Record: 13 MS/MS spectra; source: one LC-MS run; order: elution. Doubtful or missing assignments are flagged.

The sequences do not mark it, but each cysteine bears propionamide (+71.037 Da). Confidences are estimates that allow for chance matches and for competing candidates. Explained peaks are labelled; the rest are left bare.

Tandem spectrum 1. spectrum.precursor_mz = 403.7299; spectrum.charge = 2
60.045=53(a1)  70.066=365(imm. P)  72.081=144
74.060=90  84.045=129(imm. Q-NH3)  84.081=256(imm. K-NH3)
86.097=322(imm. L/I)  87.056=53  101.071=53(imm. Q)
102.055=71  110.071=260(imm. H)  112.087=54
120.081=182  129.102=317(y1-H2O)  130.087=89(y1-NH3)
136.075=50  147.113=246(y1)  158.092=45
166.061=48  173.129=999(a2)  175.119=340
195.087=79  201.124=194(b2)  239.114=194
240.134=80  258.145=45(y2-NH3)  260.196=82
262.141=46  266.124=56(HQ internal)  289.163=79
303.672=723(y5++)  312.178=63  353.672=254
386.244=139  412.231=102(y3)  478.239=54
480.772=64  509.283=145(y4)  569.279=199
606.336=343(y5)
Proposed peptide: SLPPHQK
Estimated confidence: high, 95%

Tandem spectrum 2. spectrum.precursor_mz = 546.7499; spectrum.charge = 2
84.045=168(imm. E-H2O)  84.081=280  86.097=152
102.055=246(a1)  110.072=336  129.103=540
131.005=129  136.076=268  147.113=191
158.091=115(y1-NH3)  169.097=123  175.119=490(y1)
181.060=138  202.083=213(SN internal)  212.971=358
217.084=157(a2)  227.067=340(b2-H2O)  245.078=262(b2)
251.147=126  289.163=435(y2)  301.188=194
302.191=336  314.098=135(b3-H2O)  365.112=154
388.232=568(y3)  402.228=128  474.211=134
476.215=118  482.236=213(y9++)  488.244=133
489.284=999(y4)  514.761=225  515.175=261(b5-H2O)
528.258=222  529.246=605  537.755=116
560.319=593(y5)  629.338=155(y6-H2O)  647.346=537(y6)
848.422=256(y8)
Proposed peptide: EDSNSATVNR
Estimated confidence: very high, 99%

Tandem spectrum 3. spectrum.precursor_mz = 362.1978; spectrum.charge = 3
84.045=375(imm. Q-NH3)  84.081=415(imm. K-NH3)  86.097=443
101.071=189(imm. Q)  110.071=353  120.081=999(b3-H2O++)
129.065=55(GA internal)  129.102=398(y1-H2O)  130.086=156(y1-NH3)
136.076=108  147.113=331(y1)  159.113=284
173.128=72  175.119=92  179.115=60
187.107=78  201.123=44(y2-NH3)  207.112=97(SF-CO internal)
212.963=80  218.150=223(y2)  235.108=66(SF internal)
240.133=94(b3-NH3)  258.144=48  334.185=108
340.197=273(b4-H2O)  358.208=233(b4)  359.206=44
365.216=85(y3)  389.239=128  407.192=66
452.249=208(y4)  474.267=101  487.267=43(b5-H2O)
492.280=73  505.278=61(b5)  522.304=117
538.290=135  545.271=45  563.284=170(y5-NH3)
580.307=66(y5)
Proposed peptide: KGATFQSFAK
Estimated confidence: very high, 99%

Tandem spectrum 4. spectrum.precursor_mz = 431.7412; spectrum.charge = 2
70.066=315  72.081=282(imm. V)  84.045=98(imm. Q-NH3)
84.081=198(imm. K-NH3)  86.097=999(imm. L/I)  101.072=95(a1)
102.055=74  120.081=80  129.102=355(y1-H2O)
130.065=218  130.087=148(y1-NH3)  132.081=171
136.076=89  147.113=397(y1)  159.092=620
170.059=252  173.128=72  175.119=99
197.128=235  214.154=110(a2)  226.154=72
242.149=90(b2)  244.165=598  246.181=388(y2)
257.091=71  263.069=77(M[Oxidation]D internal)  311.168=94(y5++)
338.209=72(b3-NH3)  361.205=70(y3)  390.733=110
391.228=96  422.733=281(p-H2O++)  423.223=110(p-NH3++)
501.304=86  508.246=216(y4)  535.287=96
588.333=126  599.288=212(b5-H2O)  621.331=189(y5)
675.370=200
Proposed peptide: QLIM[Oxidation]DVK
Estimated confidence: high, 90%

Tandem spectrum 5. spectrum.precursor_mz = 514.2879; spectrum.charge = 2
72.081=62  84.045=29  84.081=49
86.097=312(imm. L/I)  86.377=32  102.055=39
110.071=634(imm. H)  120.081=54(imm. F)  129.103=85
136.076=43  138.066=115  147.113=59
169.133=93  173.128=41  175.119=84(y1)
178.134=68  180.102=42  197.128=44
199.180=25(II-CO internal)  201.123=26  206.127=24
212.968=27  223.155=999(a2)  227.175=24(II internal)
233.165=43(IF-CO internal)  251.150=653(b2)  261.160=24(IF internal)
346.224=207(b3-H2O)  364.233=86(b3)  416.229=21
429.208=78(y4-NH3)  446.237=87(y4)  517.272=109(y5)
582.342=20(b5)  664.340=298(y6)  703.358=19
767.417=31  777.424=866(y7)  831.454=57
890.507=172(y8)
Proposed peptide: HIIFAPSSR
Estimated confidence: very high, 99%

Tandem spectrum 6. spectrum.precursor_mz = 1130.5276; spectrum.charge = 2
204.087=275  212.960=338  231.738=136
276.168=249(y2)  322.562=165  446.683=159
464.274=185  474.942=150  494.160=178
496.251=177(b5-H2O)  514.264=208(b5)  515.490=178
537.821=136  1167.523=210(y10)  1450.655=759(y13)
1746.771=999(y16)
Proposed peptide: TQQGVPAQPADFQAEVDSDTR
Estimated confidence: low, 60%

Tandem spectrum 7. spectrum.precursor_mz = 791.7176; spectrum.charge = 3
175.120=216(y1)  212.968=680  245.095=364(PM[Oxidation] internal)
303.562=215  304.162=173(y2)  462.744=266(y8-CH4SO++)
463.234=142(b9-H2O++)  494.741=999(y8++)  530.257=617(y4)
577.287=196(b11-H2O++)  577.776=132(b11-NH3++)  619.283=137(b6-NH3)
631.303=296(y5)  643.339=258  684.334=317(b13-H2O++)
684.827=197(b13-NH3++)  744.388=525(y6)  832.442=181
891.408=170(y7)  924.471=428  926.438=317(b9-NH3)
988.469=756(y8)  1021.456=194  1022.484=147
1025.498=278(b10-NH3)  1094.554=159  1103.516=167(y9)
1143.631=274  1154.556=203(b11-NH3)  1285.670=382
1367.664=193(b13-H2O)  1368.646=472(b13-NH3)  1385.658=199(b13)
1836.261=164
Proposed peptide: QYGSISHGIVEVDPM[Oxidation]LTPEER
Estimated confidence: high, 90%

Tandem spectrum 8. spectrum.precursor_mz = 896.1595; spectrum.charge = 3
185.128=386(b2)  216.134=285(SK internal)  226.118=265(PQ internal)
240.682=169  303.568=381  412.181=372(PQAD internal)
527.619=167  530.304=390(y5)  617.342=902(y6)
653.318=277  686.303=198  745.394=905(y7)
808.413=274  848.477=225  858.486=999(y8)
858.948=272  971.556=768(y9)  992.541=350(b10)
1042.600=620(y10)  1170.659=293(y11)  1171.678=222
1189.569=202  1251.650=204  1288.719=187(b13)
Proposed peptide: IAVSKPNGPQPQADLQALLQSGAQVR
Estimated confidence: high, 90%

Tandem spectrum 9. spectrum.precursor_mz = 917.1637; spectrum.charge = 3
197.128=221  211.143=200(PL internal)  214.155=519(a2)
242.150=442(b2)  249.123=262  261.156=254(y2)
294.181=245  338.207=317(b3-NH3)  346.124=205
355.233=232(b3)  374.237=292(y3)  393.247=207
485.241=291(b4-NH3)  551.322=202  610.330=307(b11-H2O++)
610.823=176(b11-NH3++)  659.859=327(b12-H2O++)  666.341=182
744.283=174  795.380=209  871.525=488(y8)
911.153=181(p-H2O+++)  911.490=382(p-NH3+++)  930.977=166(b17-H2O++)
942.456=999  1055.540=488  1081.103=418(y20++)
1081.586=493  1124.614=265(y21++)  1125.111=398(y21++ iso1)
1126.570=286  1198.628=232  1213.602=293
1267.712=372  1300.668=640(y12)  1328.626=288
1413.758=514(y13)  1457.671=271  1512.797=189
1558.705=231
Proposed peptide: QLIM[Oxidation]SPLITSHVIGENEPLTSVLNK
Estimated confidence: high, 90%
Apparently also in the isolation window: EFTEDSAIFEDGTVFK, 2+, precursor 917.92. Ions: 294.181 [y2]; 393.247 [y3]; 551.322 [y5]; 666.341 [y6]; 942.456 [y8]; 1055.540 [y9]; 1126.570 [y10]; 1213.602 [y11]; 1457.671 [y13]

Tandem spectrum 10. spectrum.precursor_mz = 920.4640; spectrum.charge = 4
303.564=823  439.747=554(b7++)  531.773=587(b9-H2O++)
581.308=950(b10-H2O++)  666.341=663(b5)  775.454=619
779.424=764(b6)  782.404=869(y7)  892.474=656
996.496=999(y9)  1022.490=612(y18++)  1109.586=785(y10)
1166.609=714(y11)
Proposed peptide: HQCLLLVDSVASLGGAPVYM[Oxidation]DQQGIDVLYSGSQK
Estimated confidence: low, 60%

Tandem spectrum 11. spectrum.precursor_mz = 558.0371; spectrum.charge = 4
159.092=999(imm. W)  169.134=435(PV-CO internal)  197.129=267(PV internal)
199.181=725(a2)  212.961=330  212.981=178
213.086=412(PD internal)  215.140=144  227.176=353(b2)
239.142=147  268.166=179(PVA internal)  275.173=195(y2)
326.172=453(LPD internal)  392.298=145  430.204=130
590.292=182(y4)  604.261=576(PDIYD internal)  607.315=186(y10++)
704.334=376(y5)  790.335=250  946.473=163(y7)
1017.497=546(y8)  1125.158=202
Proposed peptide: LLPDIYDWPVALENWEQK
Estimated confidence: high, 90%

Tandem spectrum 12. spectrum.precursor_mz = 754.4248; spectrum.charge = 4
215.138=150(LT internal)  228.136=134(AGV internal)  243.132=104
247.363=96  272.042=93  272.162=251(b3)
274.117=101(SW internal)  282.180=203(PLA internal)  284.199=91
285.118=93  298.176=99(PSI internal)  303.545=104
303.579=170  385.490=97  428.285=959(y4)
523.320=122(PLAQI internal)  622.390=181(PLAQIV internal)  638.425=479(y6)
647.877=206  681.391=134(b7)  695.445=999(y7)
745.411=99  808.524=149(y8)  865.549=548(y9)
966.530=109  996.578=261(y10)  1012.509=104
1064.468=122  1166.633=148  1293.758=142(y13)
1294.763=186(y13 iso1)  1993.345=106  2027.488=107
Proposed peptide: GLTPLAQIVSWAQAGVEPSIMGIGPIPAIK
Estimated confidence: high, 90%

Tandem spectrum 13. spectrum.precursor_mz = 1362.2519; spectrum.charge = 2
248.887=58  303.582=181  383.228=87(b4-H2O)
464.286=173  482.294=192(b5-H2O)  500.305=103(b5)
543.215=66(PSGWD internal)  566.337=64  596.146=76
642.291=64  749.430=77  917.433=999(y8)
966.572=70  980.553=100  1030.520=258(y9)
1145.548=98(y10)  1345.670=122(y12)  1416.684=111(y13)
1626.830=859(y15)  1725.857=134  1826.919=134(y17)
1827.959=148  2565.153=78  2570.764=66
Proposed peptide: SILSVLNGLTVPIASIDIPSGWDVEK
Estimated confidence: high, 90%

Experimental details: Sample: Bos taurus. Sample conditions: strain: German Holstein; material: kidney cortex and medulla; medium: total mixed ration, 15% crude protein. Proteolysis was carried out with trypsin. Note that the instrument was Q Exactive HF.